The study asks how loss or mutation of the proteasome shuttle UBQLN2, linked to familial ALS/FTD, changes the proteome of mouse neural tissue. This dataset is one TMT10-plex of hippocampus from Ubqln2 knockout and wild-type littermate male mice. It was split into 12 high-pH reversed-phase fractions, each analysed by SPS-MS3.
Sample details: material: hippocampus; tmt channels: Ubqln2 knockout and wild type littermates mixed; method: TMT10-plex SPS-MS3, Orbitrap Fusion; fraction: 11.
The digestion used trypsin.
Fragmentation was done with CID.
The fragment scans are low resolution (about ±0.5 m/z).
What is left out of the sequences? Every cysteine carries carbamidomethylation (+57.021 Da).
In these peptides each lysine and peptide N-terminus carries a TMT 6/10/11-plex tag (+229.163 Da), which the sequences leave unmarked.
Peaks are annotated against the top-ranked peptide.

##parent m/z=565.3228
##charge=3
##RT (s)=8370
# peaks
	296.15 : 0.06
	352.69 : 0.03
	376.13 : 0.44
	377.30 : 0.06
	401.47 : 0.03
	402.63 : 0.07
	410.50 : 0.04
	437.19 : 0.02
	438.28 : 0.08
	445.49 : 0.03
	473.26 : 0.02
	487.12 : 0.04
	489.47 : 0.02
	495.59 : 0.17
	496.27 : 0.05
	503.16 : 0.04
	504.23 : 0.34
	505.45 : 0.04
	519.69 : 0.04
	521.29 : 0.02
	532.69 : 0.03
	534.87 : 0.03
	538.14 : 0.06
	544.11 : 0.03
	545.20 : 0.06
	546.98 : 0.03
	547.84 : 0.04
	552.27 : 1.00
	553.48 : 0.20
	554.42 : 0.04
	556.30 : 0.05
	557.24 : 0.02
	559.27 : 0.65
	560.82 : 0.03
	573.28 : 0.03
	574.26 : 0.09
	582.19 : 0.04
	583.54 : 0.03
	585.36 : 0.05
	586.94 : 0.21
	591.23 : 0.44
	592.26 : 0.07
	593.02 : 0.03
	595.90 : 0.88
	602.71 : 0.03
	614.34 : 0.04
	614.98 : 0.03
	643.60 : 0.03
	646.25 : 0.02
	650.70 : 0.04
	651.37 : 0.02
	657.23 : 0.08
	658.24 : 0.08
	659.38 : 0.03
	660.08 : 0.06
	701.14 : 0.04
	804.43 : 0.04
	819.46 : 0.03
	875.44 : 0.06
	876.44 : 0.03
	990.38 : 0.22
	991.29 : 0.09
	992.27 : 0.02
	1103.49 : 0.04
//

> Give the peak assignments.
y1 = 376.13; y2 = 504.23; y3 = 591.23; y5 = 819.46; b5 = 657.23; b6 = 804.43; b6++ = 402.63; b7 = 875.44; b8 = 990.38; b8++ = 495.59; b9 = 1103.49; b9++ = 552.27; b10++ = 595.90; y3-H2O = 573.28; y3-NH3 = 574.26; b10-H2O++ = 586.94; prec-H2O+++ = 559.27; y1 iso1 = 377.30; y3 iso1 = 592.26; b7 iso1 = 876.44; b8 iso1 = 991.29

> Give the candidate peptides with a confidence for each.
- ALGDAFADLSQK: 99%

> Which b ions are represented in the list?
b5, b6, b7, b8, b9 and b10.

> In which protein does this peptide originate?
Arfaptin-2 (ARFIP2, P53365, Homo sapiens), residues 163 to 174; number of other genes with the same peptide: 1.